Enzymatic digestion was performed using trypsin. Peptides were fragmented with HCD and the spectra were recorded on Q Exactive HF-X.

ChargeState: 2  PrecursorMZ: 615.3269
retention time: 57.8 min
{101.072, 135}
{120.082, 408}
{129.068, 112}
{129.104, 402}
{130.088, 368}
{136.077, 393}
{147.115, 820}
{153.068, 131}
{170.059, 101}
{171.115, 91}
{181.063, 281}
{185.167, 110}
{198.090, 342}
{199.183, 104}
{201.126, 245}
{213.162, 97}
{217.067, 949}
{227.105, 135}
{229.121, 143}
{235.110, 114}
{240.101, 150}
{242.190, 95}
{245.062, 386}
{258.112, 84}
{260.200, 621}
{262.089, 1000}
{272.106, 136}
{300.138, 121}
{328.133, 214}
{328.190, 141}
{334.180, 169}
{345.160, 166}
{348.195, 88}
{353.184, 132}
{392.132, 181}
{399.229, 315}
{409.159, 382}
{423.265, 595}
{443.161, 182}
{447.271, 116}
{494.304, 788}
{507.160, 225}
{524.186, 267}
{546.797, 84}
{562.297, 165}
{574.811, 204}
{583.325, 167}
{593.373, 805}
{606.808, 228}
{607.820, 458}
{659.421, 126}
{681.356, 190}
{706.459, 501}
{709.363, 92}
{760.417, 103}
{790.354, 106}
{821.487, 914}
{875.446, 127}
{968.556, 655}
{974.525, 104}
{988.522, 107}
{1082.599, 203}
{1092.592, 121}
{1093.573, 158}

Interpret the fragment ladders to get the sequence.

With m/z 615.3269 and charge 2+, the precursor has a neutral mass of 1228.639 Da.

y series, read from the C-terminus, starting from water plus a proton (19.018):
y1 147.115: +128.097 = K
y2 260.200: +113.085 = L/I
y3 423.265: +163.065 = Y
y4 494.304: +71.039 = A
y5 593.373: +99.069 = V
y6 706.459: +113.086 = L/I
y7 821.487: +115.028 = D
y8 968.556: +147.069 = F
y9 1082.599: +114.043 = N
From the final y ion to the full peptide (MH+): 147.05 = M(+15.99)

b ladder from the N-terminus, baseline proton = 1.007:
b2 262.089: +261.082 = a gap (could be M(+15.99) + N, in either order)
b3 409.159: +147.070 = F
b4 524.186: +115.027 = D

It matches M(+15.99)NFDIVAYLK, which is 1228.616 Da by calculation. Caveat: nothing in these steps tells L from I.

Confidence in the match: 90%
Peak labels: 120.082 imm F, 129.104 y(1)-H2O, 130.088 y(1)-NH3, 136.077 imm Y, 147.115 y(1), 171.115 int VA, 185.167 int IV-CO, 198.090 b(2)-CH4SO, 201.126 int DI-CO, 213.162 int IV, 229.121 int DI, 235.110 int AY, 242.190 y(2)-H2O, 245.062 b(2)-NH3, 260.200 y(2), 262.089 b(2), 328.190 int DIV, 334.180 int VAY, 345.160 b(3)-CH4SO, 348.195 int AYL, 392.132 b(3)-NH3, 399.229 int DIVA, 409.159 b(3), 423.265 y(3), 494.304 y(4), 507.160 b(4)-NH3, 524.186 b(4), 583.325 parent-CH4SO 2+, 593.373 y(5), 606.808 parent-NH3 2+, 706.459 y(6), 790.354 b(7)-NH3, 821.487 y(7), 968.556 y(8), 1082.599 y(9)